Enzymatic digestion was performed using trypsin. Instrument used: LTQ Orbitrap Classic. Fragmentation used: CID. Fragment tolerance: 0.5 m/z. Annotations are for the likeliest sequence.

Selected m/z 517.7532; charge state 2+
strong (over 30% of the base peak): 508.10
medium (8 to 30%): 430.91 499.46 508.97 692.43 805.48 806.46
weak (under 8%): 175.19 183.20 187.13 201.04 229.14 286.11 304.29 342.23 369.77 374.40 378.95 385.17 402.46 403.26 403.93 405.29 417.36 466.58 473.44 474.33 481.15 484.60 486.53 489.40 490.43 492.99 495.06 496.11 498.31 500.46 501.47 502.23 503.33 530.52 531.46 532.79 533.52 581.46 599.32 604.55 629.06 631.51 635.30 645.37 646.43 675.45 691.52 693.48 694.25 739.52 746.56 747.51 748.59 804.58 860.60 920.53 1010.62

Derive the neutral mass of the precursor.
1033.492 Da = 2 × (m/z − 1.00728).

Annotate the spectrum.
y6 604.55, y7 675.45, y8^2 403.93, b2 229.14, b4 430.91, b5 502.23, a2 201.04, a4 403.26, b5 13C 503.33

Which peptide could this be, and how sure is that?
VEMAAPGMTK [firm]

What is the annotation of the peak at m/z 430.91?
At m/z 430.91 the ion is b4, which denotes the first 4 residues (VEMA), charge 1+.

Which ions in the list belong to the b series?
b2, b4 and b5.

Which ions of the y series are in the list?
y6, y7 and y8.